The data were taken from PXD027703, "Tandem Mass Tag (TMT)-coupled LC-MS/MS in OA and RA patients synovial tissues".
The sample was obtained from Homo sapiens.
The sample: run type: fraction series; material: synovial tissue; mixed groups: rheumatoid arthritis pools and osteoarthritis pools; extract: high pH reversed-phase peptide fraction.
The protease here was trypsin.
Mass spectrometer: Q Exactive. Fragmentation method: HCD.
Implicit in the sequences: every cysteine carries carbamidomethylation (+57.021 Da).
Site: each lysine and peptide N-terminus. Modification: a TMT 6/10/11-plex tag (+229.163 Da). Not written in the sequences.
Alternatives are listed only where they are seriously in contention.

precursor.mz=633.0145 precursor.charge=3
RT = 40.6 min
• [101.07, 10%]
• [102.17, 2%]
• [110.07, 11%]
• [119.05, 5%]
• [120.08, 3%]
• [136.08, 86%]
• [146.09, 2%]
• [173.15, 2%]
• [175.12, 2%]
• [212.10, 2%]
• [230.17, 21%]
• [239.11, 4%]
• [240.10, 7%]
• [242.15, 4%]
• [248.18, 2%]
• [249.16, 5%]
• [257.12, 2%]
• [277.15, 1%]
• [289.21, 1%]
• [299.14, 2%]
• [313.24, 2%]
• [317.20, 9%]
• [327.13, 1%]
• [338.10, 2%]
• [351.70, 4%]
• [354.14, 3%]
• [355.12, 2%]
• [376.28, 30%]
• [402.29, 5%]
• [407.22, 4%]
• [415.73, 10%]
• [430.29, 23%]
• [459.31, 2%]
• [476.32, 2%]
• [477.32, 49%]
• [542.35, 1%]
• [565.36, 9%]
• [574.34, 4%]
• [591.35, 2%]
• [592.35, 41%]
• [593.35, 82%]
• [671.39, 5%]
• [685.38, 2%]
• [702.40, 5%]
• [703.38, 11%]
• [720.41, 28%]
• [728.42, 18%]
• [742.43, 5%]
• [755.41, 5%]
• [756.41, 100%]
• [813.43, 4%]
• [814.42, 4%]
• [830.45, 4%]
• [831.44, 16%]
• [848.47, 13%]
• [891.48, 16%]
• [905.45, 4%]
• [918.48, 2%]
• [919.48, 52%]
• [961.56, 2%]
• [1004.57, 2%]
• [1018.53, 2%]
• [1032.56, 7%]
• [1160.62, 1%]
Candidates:
1. AQLEAHLGQVMESVR (confidence 90%)
PTMs: only the fixed ones
Monoisotopic mass: 1896.0090 Da
Precursor mass error: +6.7 ppm
Explained intensity: 9%
Cleavages seen: 6 of 14
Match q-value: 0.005
Protein: Golgin subfamily A member 2 (GOLGA2, Q08379)
Residues: 373-387
Observed mass: 1896.022 Da
Fragment annotation:
| m/z | ion |
|---|---|
| 101.07 | immonium Q |
| 110.07 | immonium H |
| 175.12 | y(1) |
| 230.17 | cleaved tag |
| 542.35 | b(3) |
| 671.39 | b(4) |
| 742.43 | b(5) |
| 905.45 | y(8) |
| 1018.53 | y(9) |
| 1032.56 | b(8)-NH3 |
| 1160.62 | b(9)-NH3 |